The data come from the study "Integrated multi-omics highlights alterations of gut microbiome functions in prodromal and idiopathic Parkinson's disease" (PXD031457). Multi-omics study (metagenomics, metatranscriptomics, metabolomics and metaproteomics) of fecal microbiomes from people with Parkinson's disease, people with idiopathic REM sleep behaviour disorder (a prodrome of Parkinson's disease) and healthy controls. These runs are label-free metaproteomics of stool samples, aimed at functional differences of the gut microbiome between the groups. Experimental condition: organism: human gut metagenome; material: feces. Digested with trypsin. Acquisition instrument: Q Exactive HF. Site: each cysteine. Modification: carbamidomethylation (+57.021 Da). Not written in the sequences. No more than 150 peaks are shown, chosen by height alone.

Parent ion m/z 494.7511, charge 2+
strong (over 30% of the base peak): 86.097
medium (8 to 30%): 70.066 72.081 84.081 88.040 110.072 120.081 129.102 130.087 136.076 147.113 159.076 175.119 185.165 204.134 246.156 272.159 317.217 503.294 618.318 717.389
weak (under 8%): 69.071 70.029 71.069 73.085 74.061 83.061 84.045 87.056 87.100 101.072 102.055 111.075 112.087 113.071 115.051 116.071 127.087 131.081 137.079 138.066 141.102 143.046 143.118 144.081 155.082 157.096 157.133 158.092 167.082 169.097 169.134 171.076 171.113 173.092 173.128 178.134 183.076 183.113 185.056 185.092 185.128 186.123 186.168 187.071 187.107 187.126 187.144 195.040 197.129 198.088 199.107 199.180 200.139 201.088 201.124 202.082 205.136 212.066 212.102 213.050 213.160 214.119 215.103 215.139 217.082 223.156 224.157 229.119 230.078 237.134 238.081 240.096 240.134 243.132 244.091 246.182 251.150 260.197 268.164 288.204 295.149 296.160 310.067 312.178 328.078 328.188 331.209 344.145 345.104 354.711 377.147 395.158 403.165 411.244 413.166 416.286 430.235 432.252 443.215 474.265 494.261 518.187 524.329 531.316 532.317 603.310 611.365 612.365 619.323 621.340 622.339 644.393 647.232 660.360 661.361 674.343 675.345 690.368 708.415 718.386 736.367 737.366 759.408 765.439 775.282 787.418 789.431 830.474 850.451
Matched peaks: 147.113 y1 +K, 204.134 y2 +G, 317.217 y3 +I, 416.286 y4 +V, 531.316 y5 +D, 644.393 y6 +I, 230.078 b2 +DN, 345.104 b3 +D, 129.102 y1-H2O, 130.087 y1-NH3, 186.123 y2-H2O, 187.107 y2-NH3, 212.066 b2-H2O, 213.050 b2-NH3, 328.078 b3-NH3, 88.040 a1, 202.082 a2, 328.188 int. IDV, 344.145 int. DID, 443.215 int. DIDV, 72.081 imm(V), 84.081 imm(K-NH3), 86.097 imm(L/I), 87.056 imm(N), 73.085 imm(V) isotope, 87.100 imm(L/I) isotope, 205.136 y2 isotope, 532.317 y5 isotope
Putative peptide: DNDIDVIGK (confidence 99%)
PTMs: none
Chemical formula: C41H69N11O17
Calculated monoisotopic mass: 987.4873 Da
Error: +0.4 ppm
Explained intensity: 40%
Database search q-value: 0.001
Order taken from the database: D1-N2